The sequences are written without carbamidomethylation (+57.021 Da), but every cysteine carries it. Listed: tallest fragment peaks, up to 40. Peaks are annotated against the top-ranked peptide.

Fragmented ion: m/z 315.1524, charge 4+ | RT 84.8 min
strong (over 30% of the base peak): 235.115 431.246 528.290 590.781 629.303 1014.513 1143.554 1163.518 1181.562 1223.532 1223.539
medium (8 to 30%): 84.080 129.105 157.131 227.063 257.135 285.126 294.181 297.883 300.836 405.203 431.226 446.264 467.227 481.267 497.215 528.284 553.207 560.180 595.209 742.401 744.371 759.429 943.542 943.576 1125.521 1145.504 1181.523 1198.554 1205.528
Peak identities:
84.080  imm. K-NH3
227.063  b2-NH3
294.181  y2
431.246  y3
497.215  b4-NH3
528.290  y4
629.303  p++
744.371  y6
1014.513  y8
1143.554  y9
Suggested sequence: NENRDTPHFK
Reliability: 99%
PTMs: none; Molecular formula: C53H80N18O18; Calculated monoisotopic mass: 1256.5898 Da; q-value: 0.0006; Precursor neutral mass: 1256.580 Da

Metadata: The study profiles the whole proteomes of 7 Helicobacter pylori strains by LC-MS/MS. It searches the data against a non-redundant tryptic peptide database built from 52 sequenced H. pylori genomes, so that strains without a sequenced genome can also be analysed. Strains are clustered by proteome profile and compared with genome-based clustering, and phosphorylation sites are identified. Sample details: organism: Helicobacter pylori. Digestion of the proteins employed trypsin.